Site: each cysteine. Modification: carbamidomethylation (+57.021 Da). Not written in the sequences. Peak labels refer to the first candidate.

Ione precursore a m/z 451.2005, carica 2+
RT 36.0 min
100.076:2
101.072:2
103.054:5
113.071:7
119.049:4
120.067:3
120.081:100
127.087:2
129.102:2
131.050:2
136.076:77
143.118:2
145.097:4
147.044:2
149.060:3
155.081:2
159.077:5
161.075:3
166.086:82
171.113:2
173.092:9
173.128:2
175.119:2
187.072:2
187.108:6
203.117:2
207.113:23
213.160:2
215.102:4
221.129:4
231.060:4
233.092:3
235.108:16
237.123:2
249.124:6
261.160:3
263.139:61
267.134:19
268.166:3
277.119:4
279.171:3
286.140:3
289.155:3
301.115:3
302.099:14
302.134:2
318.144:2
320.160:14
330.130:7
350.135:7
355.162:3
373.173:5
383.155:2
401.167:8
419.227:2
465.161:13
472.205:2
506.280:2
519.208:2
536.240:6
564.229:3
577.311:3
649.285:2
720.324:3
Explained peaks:
* 166.086 = y1
* 267.134 = y2
* 235.108 = b2
* 350.135 = b3
* 465.161 = b4
* 564.229 = b5
* 249.124 = y2-H2O
* 320.160 = y3-H2O
* 419.227 = y4-H2O
* 649.285 = y6-H2O
* 720.324 = y7-H2O
* 207.113 = a2
* 143.118 = int(VA-CO)
* 145.097 = int(AT-CO)
* 155.081 = int(AT-H2O)
* 159.077 = int(AD-CO)
* 171.113 = int(VA)
* 173.092 = int(AT)
* 187.072 = int(AD)
* 187.108 = int(DV-CO)
* 215.102 = int(DV)
* 231.060 = int(DD)
* 286.140 = int(DVA)
* 302.099 = int(ADD)
* 330.130 = int(DDV)
* 401.167 = int(ADDV)
* 120.081 = imm(F)
* 136.076 = imm(Y)
Peptide matches:
1. YADDVATF (very strong, 99%)
Modified residues: none
Elemental formula: C41H56N8O15
Calculated mass: 900.3865 Da
Bonds covered: 6 of 7
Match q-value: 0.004
Residues the ladder does not order: Y1-A2

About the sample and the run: The digest was prepared with trypsin. Measured on Q Exactive HF (HCD).